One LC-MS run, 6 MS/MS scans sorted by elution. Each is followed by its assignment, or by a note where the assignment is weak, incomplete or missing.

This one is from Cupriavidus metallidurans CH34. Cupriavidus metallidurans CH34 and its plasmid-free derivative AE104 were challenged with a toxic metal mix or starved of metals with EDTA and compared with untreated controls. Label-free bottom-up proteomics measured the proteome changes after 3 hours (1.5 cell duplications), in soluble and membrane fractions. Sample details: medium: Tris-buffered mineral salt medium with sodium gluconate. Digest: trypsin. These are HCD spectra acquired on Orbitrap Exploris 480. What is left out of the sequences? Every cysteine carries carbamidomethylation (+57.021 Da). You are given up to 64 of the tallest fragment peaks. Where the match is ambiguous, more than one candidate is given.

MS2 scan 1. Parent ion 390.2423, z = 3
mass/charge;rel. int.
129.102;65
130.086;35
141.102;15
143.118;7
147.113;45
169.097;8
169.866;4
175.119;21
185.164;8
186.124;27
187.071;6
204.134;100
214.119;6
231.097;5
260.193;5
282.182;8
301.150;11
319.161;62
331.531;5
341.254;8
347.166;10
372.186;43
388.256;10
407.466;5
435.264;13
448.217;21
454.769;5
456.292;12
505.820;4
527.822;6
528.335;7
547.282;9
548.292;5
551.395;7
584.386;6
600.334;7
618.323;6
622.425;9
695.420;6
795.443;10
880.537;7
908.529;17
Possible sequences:
  KLVPLAVTGDR	likely, 80%
  another sequence or form	unlikely, 20%
Peak labels: y1 175.119, y3 347.166, y4 448.217, y5 547.282, y6 618.323, b3 341.254, b5 551.395, b6 622.425, y6-NH3^2 301.150

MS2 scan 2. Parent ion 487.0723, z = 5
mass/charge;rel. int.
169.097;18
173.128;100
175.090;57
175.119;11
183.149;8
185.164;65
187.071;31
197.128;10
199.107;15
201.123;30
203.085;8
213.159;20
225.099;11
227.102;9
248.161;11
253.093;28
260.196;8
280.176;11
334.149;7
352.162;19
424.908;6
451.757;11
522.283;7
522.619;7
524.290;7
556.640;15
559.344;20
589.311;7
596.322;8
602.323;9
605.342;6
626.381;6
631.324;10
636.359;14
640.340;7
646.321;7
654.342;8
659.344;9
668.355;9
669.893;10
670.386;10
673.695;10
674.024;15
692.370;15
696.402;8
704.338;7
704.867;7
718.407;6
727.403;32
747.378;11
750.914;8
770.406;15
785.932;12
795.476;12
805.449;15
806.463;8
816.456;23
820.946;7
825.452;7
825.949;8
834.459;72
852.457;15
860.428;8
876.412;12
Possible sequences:
  VLSIVDHPALDAIRDGVRDELK	probable, 90%
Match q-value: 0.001 | Protein match: ABC transporter, periplasmic substrate-binding protein (Rmet_1211, Q1LP29) | Residues the ladder does not order: V1-L2, S3-I4, V5-D6, A9-D11, A12-D15, G16-E20, L21-K22
Peak labels: y2 260.196, y7 816.456, y11^2 636.359, y14^2 785.932, y14^3 524.290, y15^2 834.459, y15^3 556.640, y16^3 602.323, y18^3 673.695, b2 213.159, y15-H2O^2 825.452, y15-NH3^2 825.949, a2 185.164, int(VDH) 352.162, y18^3 M+1 674.024

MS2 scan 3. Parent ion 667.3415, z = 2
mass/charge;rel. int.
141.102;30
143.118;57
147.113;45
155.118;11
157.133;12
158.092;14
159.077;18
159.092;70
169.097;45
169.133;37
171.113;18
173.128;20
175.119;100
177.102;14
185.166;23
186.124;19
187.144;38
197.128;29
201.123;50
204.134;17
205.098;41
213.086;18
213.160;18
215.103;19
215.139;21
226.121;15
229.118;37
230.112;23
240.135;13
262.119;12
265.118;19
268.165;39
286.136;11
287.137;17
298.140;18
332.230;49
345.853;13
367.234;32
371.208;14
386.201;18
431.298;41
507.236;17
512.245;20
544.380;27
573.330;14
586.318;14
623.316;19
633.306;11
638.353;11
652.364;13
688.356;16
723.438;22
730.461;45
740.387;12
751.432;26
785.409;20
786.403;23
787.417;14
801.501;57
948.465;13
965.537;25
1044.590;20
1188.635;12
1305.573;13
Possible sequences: none found

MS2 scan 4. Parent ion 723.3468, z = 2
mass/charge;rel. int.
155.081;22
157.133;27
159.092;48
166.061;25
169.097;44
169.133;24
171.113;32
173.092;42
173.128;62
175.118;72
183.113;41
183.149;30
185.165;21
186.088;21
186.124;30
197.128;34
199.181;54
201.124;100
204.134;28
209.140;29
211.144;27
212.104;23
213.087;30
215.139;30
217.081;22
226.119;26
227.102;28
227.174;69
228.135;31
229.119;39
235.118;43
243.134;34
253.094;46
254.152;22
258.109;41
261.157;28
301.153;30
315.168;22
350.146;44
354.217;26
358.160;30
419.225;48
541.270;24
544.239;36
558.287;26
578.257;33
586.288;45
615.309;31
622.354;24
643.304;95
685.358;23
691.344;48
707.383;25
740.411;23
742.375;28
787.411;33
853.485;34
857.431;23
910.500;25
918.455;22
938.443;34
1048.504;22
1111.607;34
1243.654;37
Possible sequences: none found

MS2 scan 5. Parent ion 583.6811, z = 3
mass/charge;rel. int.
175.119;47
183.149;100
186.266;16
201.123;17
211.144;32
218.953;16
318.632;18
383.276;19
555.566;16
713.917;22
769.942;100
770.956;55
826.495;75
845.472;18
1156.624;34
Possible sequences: unidentified

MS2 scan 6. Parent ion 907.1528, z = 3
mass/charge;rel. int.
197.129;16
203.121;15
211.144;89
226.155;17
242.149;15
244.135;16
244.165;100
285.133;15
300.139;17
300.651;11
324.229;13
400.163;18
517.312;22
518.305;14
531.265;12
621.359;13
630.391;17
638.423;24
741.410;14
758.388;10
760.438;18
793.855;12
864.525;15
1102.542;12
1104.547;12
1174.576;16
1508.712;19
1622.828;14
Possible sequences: no confident match